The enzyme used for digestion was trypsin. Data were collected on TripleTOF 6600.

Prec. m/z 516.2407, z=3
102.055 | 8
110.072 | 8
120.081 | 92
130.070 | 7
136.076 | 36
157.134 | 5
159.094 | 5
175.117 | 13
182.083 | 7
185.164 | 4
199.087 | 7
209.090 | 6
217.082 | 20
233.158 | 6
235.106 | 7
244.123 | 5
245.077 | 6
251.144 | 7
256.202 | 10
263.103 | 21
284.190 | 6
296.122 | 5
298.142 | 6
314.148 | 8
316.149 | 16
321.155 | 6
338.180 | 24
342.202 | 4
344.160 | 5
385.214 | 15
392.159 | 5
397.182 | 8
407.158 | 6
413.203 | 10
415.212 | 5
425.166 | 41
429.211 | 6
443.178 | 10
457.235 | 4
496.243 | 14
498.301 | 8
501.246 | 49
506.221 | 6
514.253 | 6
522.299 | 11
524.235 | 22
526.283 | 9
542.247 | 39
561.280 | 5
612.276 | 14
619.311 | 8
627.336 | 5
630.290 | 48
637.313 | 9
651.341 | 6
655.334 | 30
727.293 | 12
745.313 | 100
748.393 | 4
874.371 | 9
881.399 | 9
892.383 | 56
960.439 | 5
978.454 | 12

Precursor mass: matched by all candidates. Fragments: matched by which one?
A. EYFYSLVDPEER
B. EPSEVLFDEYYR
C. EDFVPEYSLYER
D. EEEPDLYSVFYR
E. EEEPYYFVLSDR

B (EPSEVLFDEYYR). The counts of b and y ions that match are 1 for A, 9 for B, 2 for C, 2 for D and 1 for E.

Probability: 0.99
Labelled peaks: 175.117 [y1]; 338.180 [y2]; 501.246 [y3]; 630.290 [y4]; 745.313 [y5]; 892.383 [y6]; 443.178 [b4]; 542.247 [b5]; 655.334 [b6]; 321.155 [y2-NH3]; 612.276 [y4-H2O]; 727.293 [y5-H2O]; 874.371 [y6-H2O]; 209.090 [b2-H2O]; 296.122 [b3-H2O]; 425.166 [b4-H2O]; 524.235 [b5-H2O]; 637.313 [b6-H2O]; 102.055 [a1]; 514.253 [a5]; 627.336 [a6]; 217.082 [int(SE)]; 235.106 [int(FD-CO)]; 245.077 [int(DE)]; 263.103 [int(FD)]; 298.142 [int(SEV-H2O)]; 316.149 [int(SEV)]; 342.202 [int(EVL)]; 413.203 [int(PSEV)]; 120.081 [imm(F)]; 136.076 [imm(Y)]